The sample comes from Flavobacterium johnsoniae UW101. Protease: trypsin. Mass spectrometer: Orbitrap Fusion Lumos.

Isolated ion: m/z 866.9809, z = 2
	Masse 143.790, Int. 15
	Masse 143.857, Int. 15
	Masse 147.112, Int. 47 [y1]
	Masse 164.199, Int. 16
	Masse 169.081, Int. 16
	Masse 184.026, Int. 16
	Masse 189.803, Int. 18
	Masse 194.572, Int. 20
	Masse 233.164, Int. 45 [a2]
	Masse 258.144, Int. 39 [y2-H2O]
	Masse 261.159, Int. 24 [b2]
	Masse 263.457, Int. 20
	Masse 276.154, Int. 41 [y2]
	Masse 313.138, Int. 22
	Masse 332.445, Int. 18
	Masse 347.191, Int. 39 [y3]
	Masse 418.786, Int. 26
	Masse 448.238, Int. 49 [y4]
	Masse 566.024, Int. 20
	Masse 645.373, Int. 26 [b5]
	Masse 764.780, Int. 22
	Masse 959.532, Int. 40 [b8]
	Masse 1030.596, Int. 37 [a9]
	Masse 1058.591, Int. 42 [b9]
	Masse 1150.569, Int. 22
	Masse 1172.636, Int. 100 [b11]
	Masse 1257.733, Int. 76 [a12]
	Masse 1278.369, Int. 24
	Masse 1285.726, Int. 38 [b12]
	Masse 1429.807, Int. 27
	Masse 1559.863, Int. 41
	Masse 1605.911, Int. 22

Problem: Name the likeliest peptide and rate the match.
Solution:
1) IFLDRTVNVGGITAEK (0.99)

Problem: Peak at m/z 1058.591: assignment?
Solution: m/z 1058.591 is assigned as b9, that is, the first 9 residues (IFLDRTVNV), charge 1+.

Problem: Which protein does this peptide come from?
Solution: NADH-quinone oxidoreductase subunit D (nuoD, A5FKI7), residues 215 to 230.

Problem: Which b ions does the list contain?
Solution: b2, b5, b8, b9, b11 and b12.